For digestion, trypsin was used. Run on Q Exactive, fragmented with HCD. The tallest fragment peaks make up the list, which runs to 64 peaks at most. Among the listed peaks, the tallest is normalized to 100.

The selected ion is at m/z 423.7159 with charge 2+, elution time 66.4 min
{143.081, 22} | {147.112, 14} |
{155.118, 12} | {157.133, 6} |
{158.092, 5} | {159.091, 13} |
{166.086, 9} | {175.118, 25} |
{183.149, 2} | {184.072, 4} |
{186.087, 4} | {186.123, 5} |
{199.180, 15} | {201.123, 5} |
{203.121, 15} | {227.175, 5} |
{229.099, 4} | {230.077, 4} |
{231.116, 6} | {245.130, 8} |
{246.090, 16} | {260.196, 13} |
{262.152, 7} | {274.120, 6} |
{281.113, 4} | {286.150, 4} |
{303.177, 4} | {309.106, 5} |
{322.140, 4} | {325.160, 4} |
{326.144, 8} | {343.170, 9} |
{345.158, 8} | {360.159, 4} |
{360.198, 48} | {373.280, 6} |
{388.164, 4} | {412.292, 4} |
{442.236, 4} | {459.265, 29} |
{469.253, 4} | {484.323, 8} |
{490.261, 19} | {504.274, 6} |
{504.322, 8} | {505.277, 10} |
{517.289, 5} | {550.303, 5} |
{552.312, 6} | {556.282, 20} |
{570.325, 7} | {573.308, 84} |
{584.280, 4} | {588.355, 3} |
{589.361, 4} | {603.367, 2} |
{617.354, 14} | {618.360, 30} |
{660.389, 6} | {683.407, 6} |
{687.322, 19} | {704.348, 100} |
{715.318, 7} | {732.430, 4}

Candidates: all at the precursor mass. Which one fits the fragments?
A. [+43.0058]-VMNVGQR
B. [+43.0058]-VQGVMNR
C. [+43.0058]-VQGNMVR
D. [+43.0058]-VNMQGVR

The answer is [+43.0058]-VMNVGQR, option A. How many b and y ions match? 9 for A, 3 for B, 3 for C and 5 for D.

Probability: 0.90
Labelled peaks:
mz,ion
704.348,y6
573.308,y5
360.198,y3
459.265,y4
175.118,y1
143.081,b1
556.282,y5-NH3
687.322,y6-NH3
246.090,int MN
343.170,y3-NH3
345.158,int MNV
274.120,b2
158.092,y1-NH3
186.087,int GQ
303.177,y2
442.236,y4-NH3
286.150,y2-NH3
388.164,b3